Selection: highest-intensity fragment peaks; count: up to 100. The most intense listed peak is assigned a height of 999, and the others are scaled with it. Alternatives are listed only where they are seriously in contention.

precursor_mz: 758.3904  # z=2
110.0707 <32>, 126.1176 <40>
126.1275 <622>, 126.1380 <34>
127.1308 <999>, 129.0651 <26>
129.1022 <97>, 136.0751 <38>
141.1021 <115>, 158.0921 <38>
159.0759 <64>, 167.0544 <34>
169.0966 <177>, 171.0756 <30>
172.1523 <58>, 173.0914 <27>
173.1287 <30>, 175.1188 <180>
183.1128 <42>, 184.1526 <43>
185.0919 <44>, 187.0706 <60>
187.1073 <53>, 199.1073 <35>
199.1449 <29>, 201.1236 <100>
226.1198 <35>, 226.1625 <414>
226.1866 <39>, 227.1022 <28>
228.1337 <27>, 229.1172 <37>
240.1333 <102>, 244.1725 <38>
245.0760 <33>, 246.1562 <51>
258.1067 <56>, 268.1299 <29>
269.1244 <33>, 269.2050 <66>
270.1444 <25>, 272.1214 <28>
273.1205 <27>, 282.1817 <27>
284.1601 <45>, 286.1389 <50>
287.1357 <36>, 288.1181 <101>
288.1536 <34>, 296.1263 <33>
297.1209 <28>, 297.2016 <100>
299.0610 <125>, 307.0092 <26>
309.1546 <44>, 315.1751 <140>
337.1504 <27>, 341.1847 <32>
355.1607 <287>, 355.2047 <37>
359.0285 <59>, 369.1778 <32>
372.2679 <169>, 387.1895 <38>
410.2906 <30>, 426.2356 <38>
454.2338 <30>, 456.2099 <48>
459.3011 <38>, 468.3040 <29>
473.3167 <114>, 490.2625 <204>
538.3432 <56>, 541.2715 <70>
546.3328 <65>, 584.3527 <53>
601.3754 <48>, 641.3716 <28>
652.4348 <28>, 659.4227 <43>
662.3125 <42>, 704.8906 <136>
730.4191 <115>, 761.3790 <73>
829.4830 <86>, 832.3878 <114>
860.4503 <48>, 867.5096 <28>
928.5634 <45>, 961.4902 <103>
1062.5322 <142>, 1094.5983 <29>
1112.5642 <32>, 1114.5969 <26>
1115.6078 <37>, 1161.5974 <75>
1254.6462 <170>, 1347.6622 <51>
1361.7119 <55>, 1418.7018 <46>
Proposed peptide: PAADVTTVVGDSVER
Confidence in the match: 0.90
Molecular formula: C63H106N18O25
Calculated monoisotopic mass: 1514.7577 Da
Backbone bonds with an ion: 11 of 14
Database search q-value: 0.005
Protein match: Polyketide synthase (A0A1U9Y7T8)
Observed mass: 1514.766 Da
Order taken from the database: G10-D11, S12-E14
What each peak is: 355.16 = b4 | 490.26 = y4 | 175.12 = y1 | 169.10 = b2 | 1062.53 = y10 | 141.10 = a2 | 961.49 = y9 | 240.13 = b3 | 1161.60 = y11 | 761.38 = y7 | 258.11 = int(AAD) | 1347.66 = y13 | 286.14 = int(ADV) | 860.45 = y8 | 1418.70 = y14 | 662.31 = y6 | 387.19 = int(ADVT) | 158.09 = y1-NH3 | 426.24 = a5 | 287.14 = y2-NH3 | 454.23 = b5 | 272.12 = int(VGD) | 337.15 = b4-H2O

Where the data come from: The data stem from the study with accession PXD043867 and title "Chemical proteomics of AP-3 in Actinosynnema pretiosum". The sample analysed here came from Actinosynnema pretiosum. Peptides were generated by digestion with trypsin. Spectra from Orbitrap Fusion Lumos, fragmentation method HCD.